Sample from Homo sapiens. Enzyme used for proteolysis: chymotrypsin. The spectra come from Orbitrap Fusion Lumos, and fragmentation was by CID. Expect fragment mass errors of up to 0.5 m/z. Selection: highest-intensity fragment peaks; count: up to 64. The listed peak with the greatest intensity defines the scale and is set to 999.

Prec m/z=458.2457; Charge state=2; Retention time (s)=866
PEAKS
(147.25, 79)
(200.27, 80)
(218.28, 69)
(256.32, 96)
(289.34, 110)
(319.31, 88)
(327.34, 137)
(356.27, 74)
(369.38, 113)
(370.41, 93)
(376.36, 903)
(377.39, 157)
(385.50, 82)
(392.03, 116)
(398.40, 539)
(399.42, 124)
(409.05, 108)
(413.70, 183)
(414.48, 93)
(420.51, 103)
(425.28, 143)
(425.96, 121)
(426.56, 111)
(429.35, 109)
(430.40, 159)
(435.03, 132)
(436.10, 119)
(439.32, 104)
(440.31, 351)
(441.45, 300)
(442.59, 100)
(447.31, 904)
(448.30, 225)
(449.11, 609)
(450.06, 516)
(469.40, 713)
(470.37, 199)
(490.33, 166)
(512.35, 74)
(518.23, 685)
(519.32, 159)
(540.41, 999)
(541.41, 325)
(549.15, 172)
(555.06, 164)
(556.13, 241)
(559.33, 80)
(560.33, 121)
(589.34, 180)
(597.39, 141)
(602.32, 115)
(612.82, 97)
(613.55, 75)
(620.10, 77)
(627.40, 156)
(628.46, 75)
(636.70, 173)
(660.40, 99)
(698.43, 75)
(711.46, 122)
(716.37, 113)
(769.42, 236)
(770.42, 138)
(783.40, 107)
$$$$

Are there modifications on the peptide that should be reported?
None to report.

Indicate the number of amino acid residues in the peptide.
The peptide has 11 residues.

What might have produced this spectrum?
AALAAAASAAQ (99%)

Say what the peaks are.
* 540.41 = b7
* 447.31 = y5
* 376.36 = y4
* 469.40 = b6
* 518.23 = y6
* 449.11 = prec-H2O 2+
* 398.40 = b5
* 541.41 = b7 isotope
* 769.42 = b10
* 448.30 = y5 isotope
* 470.37 = b6 isotope
* 589.34 = y7
* 519.32 = y6 isotope
* 377.39 = y4 isotope
* 627.40 = b8
* 770.42 = b10 isotope
* 327.34 = b4
* 399.42 = b5 isotope
* 289.34 = y3
* 660.40 = y8
* 256.32 = b3
* 200.27 = y2-H2O
* 147.25 = y1
* 698.43 = b9
* 628.46 = b8 isotope
* 512.35 = a7
* 218.28 = y2

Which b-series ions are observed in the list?
b3, b4, b5, b6, b7, b8, b9 and b10.